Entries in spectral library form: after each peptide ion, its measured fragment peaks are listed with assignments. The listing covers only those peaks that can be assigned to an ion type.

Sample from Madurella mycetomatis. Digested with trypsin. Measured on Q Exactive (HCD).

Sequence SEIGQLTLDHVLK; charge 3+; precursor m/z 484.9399
147.1126; 23 [y1+],
189.0867; 100 [a2+],
217.0819; 58 [b2+],
299.1707; 24 [int IGQ],
352.1620; 23 [int DHV],
366.1770; 22 [int LDH],
465.2460; 22 [int LDHV],
467.2231; 27 [int TLDH],
496.3240; 22 [y4+],
611.3524; 16 [y5+],
724.4338; 16 [y6+],
825.4792; 32 [y7+],
938.5643; 19 [y8+]
Assignment confidence: 99%

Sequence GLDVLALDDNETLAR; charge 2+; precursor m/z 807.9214
143.1180; 29 [a2+],
171.1128; 53 [b2+],
175.1187; 23 [y1+],
185.1290; 16 [int LA],
187.1080; 17 [int DV-CO],
215.1028; 10 [int DV],
215.1386; 36 [int TL],
244.0925; 16 [int NE],
286.1397; 100 [b3+],
385.2085; 18 [b4+],
703.3759; 47 [y6+],
818.4039; 38 [y7+],
933.4285; 29 [y8+],
1046.5068; 58 [y9+],
1117.5457; 83 [y10+],
1230.6392; 52 [y11+]
Assignment confidence: 99%

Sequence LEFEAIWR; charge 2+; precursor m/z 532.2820
158.0923; 9 [y1-NH3+],
159.0918; 21 [imm W],
175.1190; 36 [y1+],
201.0869; 9 [int EA],
215.1391; 76 [a2+],
243.1335; 41 [b2+],
249.1231; 28 [int EF-CO],
259.1075; 5 [int EF-H2O],
277.1179; 35 [int EF],
300.1707; 7 [int IW],
314.1693; 5 [int EAI],
344.1713; 43 [y2-NH3+],
348.1554; 36 [int FEA],
361.1979; 30 [y2+],
461.2397; 6 [int FEAI],
474.2814; 11 [y3+],
545.3202; 73 [y4+],
656.3521; 9 [y5-H2O+],
674.3609; 45 [y5+],
821.4294; 100 [y6+],
932.4647; 9 [y7-H2O+],
950.4714; 31 [y7+]
Assignment confidence: 99%

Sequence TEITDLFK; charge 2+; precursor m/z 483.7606
147.1130; 26 [y1+],
197.1287; 15 [int IT-H2O],
201.1233; 14 [int DL-CO],
203.1025; 100 [a2+],
213.0867; 6 [b2-H2O+],
215.1392; 16 [int IT],
217.0822; 23 [int TD],
225.1233; 5 [int EI-H2O],
229.1181; 7 [int DL],
231.0974; 43 [b2+],
243.1324; 5 [int EI],
276.1693; 8 [y2-H2O+],
294.1807; 55 [y2+],
312.1544; 21 [int ITD-H2O],
326.1706; 5 [b3-H2O+],
330.1656; 68 [int ITD],
407.2635; 14 [y3+],
443.2485; 9 [int ITDL],
522.2931; 14 [y4+],
623.3391; 17 [y5+],
736.4257; 31 [y6+]
Assignment confidence: 99%